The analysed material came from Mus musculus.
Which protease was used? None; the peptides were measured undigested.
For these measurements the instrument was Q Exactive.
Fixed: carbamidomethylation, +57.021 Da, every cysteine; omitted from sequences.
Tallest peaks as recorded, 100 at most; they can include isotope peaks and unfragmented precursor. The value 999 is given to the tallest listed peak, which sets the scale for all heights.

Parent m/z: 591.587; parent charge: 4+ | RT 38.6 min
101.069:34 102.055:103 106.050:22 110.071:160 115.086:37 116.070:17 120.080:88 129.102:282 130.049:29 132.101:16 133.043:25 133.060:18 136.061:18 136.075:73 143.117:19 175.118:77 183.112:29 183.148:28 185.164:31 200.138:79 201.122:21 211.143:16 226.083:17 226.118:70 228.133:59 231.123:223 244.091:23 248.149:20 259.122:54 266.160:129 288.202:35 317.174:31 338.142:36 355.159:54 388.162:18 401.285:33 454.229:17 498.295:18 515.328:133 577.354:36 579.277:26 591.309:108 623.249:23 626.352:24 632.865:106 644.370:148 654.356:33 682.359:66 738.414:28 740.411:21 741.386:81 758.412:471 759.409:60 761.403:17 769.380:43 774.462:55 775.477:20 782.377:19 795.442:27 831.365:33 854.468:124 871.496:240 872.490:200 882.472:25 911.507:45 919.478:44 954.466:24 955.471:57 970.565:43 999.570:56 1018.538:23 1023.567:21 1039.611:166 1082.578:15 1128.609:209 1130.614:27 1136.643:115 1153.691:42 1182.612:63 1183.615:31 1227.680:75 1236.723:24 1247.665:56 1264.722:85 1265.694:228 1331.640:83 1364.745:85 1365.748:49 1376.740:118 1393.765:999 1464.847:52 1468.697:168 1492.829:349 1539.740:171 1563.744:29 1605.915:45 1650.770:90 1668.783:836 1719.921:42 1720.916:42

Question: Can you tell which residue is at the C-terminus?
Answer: That is arginine (R).

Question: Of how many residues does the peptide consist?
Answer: 20 residues.

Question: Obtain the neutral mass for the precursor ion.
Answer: It comes to 2362.319 Da, via (m/z − 1.00728) × 4.

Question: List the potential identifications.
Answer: KHPIKHQGLPQEVLNENLLR
Match confidence: near certain

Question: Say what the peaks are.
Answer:
m/z 175.118: y(1)
m/z 288.202: y(2)
m/z 401.285: y(3)
m/z 515.328: y(4)
m/z 644.370: y(5)
m/z 758.412: y(6)
m/z 871.496: y(7)
m/z 970.565: y(8)
m/z 266.160: b(2)
m/z 1039.611: b(9)
m/z 1264.722: b(11)
m/z 632.865: b(11)^2
m/z 1393.765: b(12)
m/z 1492.829: b(13)
m/z 1605.915: b(14)
m/z 741.386: y(6)-17
m/z 854.468: y(7)-17
m/z 1082.578: y(9)-17
m/z 248.149: b(2)-18
m/z 1376.740: b(12)-17
m/z 738.414: b(13)-17^2
m/z 1236.723: a(11)
m/z 183.148: int. PI-28
m/z 200.138: int. LN-28
m/z 211.143: int. PI
m/z 226.083: int. NE-18
m/z 226.118: int. PQ
m/z 228.133: int. LN
m/z 244.091: int. NE
m/z 355.159: int. PQE
m/z 454.229: int. PQEV
m/z 102.055: imm. E
m/z 110.071: imm. H
m/z 759.409: y(6) 13C

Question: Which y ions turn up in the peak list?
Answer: y1, y2, y3, y4, y5, y6, y7 and y8.

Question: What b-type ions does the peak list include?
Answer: b2, b9, b11, b12, b13 and b14.

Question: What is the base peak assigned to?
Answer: Ion: b(12). m/z: 1393.765. Corresponds to the first 12 residues (KHPIKHQGLPQE), charge 1+.